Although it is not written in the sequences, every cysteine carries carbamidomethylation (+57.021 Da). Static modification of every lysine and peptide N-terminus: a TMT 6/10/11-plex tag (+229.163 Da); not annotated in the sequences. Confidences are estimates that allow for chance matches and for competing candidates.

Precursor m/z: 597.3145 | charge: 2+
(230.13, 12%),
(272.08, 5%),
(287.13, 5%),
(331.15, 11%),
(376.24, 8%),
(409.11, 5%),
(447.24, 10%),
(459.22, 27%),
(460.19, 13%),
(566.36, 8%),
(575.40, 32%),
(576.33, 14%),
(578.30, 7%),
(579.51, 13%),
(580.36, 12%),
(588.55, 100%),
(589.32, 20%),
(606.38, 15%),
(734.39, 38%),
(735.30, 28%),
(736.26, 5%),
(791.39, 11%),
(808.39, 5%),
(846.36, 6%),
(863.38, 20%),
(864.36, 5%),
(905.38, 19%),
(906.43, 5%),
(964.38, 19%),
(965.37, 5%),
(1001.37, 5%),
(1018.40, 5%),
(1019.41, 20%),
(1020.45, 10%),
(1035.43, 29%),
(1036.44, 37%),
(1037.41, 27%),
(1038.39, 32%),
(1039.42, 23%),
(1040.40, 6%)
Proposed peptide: TQFQGNNR (firm, 99%)
Modified residues: only the fixed ones; Molecular formula: C47[13C]4H81N16[15N]O16; Monoisotopic mass: 1192.6152 Da; Matched intensity: 52%; Protein: Odorant-binding protein 1a (Obp1a, Q9D3H2); Residues: 87-94; Precursor neutral mass: 1192.614 Da; Residues whose order the peaks leave open: none
Interpreted peaks:
(230.13, 12%) "?",
(272.08, 5%) "y2-NH3",
(287.13, 5%) "?",
(331.15, 11%) "b1",
(376.24, 8%) "?",
(409.11, 5%) "?",
(447.24, 10%) "?",
(459.22, 27%) "b2",
(460.19, 13%) "y4",
(566.36, 8%) "?",
(575.40, 32%) "?",
(576.33, 14%) "?",
(578.30, 7%) "a3",
(579.51, 13%) "?",
(580.36, 12%) "?",
(588.55, 100%) "prec-H2O++",
(589.32, 20%) "?",
(606.38, 15%) "b3",
(734.39, 38%) "b4",
(735.30, 28%) "y6",
(736.26, 5%) "y6 isotope",
(791.39, 11%) "b5",
(808.39, 5%) "?",
(846.36, 6%) "y7-NH3",
(863.38, 20%) "y7",
(864.36, 5%) "y7 isotope",
(905.38, 19%) "b6",
(906.43, 5%) "b6 isotope",
(964.38, 19%) "?",
(965.37, 5%) "?",
(1001.37, 5%) "b7-H2O",
(1018.40, 5%) "?",
(1019.41, 20%) "b7",
(1020.45, 10%) "b7 isotope",
(1035.43, 29%) "?",
(1036.44, 37%) "?",
(1037.41, 27%) "?",
(1038.39, 32%) "?",
(1039.42, 23%) "?",
(1040.40, 6%) "?"

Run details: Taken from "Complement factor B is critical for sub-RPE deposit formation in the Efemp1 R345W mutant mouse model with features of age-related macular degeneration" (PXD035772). Sample organism: Mus musculus. The study tests whether alternative complement pathway factor B (Cfb) is needed for sub-RPE deposit formation in Efemp1 R345W knock-in mice, a model with features of age-related macular degeneration. Eye proteomes from aged mice of different genotypes were compared by TMT11 multiplexed quantitative proteomics. All runs are fractions of one pooled labelled sample. Whole eyes minus lens; reduction, alkylation, ethanol-chloroform precipitation, trypsin digestion, TMT11 labelling, pooled, high-pH reversed-phase fractionation into 12 fractions, SPS-MS3 on Orbitrap Fusion Lumos. Peptides were generated by digestion with trypsin. Fragmentation: CID; instrument: Orbitrap Fusion Lumos. Fragment tolerance: 0.5 m/z.